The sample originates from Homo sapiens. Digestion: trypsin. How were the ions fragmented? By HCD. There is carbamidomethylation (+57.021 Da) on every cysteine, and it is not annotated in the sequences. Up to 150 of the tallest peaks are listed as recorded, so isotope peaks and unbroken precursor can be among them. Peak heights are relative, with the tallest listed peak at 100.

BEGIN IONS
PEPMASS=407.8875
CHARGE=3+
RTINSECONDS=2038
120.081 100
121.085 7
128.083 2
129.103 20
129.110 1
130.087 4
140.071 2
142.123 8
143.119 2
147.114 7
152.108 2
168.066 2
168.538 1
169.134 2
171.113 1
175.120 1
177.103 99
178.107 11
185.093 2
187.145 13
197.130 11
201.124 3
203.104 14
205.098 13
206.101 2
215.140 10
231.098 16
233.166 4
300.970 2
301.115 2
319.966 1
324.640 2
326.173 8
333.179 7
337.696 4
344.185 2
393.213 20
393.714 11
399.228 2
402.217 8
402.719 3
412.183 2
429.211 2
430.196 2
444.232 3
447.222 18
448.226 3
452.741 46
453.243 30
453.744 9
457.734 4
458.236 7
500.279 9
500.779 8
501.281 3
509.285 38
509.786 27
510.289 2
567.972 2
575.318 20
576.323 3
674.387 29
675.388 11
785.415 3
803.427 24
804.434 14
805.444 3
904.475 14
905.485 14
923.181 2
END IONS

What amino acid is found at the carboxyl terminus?
K = lysine.

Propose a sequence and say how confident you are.
GFLTEVKNGEK [near certain, 99%]

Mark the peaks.
y1 (147.114); y3 (333.179); y4 (447.222); y5 (575.318); y6 (674.387); y6 2+ (337.696); y7 (803.427); y7 2+ (402.217); y8 (904.475); y8 2+ (452.741); y9 2+ (509.285); b2 (205.098); y1-H2O (129.103); y1-NH3 (130.087); y4-H2O (429.211); y4-NH3 (430.196); y7-H2O (785.415); y7-H2O 2+ (393.213); y8-NH3 2+ (444.232); y9-H2O 2+ (500.279); a2 (177.103); int LT-CO (187.145); int LT-H2O (197.130); int TE-CO (203.104); int LT (215.140); int TE (231.098); int NGE (301.115); int LTE-H2O (326.173); int LTE (344.185); immonium F (120.081); immonium F isotope (121.085); a2 isotope (178.107); b2 isotope (206.101); y7-H2O 2+ isotope (393.714); y7 2+ isotope (402.719); y4 isotope (448.226); y8 2+ isotope (453.243); y8 2+ 2nd isotope (453.744); y9-H2O 2+ isotope (500.779); y9-H2O 2+ 2nd isotope (501.281); y9 2+ isotope (509.786); y9 2+ 2nd isotope (510.289); y5 isotope (576.323); y6 isotope (675.388); y7 isotope (804.434); y7 2nd isotope (805.444); y8 isotope (905.485)

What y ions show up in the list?
y1, y3, y4, y5, y6, y7, y8 and y9.

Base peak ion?
The signal at m/z 120.081 is annotated immonium F: the immonium ion of phenylalanine.

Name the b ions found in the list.
b2.

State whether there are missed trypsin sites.
missed=1; after K7.